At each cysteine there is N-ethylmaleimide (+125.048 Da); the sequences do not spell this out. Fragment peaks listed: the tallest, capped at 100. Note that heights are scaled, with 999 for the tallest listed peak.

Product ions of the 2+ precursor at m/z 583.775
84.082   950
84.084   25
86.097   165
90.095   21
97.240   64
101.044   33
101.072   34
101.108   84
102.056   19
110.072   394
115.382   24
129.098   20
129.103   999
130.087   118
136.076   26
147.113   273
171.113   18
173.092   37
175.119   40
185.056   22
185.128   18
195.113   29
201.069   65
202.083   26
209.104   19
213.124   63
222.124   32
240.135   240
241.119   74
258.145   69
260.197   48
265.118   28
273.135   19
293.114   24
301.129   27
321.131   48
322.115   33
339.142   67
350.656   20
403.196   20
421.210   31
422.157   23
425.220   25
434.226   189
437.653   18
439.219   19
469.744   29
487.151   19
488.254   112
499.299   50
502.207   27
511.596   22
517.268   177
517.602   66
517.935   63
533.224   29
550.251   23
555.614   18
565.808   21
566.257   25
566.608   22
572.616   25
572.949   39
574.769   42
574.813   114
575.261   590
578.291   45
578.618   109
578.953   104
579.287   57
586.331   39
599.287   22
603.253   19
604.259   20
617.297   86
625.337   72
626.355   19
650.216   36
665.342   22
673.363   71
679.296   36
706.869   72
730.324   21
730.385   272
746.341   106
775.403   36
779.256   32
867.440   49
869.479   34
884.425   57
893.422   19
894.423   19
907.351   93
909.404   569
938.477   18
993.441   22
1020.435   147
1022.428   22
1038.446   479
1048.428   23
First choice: KEYEECIK [very strong]
PTMs: only the fixed ones; Elemental formula: C51H79N11O18S; Matched intensity: 62%; Bond coverage: 7 of 7; From protein: Stress-induced-phosphoprotein 1 (Stip1, Q9VPN5); Observed mass: 1165.535 Da
Peak assignments:
- 147.11: y1
- 260.20: y2
- 488.25: y3
- 617.30: y4
- 746.34: y5
- 909.40: y6
- 1038.45: y7
- 258.15: b2
- 421.21: b3
- 550.25: b4
- 679.30: b5
- 907.35: b6
- 1020.44: b7
- 129.10: y1-H2O
- 130.09: y1-NH3
- 599.29: y4-H2O
- 240.14: b2-H2O
- 241.12: b2-NH3
- 403.20: b3-H2O
- 533.22: b4-NH3
- 502.21: b7-NH3^2+
- 101.11: a1
- 574.77: parent-H2O^2+
- 575.26: parent-NH3^2+
- 422.16: internal EYE
- 487.15: internal EEC
- 650.22: internal YEEC
- 84.08: imm K-NH3
- 86.10: imm L/I
- 102.06: imm E
- 136.08: imm Y
Probable second peptide in the scan: SNHYTPLAHGSSPLNR, 3+, precursor 584.29. Ions: y1 175.12, b2 202.08, b3 339.14, y4 499.30, y5 586.33, b5 603.25, y6 673.36, y7 730.39, y8 867.44, b8 884.43, y9 938.48

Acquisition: Origin (species): Drosophila melanogaster. Recorded for this sample: strain: S2R+; material: cells; silac mix: Hakai knockdown (heavy) vs lacZ control knockdown (light), forward. Cleavage enzyme: trypsin. Measured on Q Exactive Plus (HCD).